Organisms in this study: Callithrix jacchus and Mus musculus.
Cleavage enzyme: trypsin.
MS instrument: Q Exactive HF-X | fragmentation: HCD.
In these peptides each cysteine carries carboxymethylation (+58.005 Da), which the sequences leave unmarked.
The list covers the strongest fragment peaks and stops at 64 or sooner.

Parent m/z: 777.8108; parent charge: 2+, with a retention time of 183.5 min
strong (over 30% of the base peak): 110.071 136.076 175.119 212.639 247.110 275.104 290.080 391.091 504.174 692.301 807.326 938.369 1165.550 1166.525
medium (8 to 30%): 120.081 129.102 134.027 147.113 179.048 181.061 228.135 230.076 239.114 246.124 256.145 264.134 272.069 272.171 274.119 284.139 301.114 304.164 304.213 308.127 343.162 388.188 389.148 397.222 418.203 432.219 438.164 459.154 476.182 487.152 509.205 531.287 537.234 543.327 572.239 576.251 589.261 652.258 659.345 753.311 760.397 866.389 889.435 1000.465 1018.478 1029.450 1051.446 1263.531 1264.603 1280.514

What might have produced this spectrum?
LCNDLMN(+0.98)CVQER
Confidence: 99%

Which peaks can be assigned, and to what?
y6	807.326
y7	938.369
a2	247.110
y5	692.301
y1	175.119
b2	275.104
b4	504.174
internal CND	391.091
b3	389.148
y8	1051.446
internal NDL	343.162
y4	531.287
y10	1280.514
y2	304.164
y3	432.219
b4-NH3	487.152
a4	476.182

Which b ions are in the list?
b2, b3 and b4.

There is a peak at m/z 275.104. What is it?
You are looking at b2 at m/z 275.104, which corresponds to the first 2 residues (LC), charge 1+.

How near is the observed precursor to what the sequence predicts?
The calculated m/z comes out at 777.8153, for an error of -5.8 ppm.

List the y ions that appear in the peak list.
y1, y2, y3, y4, y5, y6, y7, y8 and y10.